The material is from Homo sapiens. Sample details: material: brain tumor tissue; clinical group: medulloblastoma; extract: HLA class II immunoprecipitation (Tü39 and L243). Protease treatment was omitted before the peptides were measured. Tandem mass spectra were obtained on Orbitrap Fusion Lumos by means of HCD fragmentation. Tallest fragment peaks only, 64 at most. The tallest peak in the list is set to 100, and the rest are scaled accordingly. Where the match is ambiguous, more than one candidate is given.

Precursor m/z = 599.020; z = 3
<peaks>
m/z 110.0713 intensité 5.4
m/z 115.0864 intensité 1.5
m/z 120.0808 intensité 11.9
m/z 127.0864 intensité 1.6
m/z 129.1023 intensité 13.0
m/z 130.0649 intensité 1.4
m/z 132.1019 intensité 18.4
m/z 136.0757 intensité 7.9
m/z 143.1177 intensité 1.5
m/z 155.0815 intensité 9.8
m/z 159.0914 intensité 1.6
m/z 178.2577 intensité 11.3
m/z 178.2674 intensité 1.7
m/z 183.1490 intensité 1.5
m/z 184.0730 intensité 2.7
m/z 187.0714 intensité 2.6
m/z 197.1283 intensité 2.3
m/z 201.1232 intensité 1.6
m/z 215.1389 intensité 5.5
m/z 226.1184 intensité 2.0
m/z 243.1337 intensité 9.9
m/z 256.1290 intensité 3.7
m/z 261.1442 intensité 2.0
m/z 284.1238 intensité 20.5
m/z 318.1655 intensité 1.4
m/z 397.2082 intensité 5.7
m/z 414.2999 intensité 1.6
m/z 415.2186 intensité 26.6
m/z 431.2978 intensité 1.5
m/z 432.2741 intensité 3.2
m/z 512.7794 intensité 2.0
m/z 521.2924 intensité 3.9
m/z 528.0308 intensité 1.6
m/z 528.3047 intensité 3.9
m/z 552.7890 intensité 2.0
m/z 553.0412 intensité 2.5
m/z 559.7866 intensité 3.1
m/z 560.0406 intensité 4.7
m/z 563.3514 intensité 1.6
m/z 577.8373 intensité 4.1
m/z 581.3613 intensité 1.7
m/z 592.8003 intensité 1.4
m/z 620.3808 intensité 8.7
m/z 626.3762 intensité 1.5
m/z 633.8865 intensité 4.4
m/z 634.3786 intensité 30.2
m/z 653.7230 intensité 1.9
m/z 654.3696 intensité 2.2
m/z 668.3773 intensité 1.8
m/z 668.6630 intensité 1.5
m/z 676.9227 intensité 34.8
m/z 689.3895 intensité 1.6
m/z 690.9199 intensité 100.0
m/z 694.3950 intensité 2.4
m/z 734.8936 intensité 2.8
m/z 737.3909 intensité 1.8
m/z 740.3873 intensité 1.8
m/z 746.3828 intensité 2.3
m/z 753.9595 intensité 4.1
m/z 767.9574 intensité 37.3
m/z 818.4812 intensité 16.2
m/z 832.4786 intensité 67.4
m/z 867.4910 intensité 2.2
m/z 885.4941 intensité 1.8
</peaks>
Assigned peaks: int(PG-CO) = 127.0864, y1 = 132.1019, int(PG) = 155.0815, int(GE) = 187.0714, y2-H2O = 243.1337, y2 = 261.1442, int(PGE) = 284.1238, y3 = 318.1655, y4-H2O = 397.2082, y4 = 415.2186, b9-NH3^2 = 512.7794, b9^2 = 521.2924, y5 = 528.3047, b10^2 = 577.8373, b11^2 = 634.3786, b12^2 = 690.9199, b14^2 = 767.9574, b15^2 = 832.4786
Putative IDs:
#1 SREIQTAVRLLLPGEL (prob. 99%)
Intensity explained: 64%
Backbone bonds with an ion: 7 of 15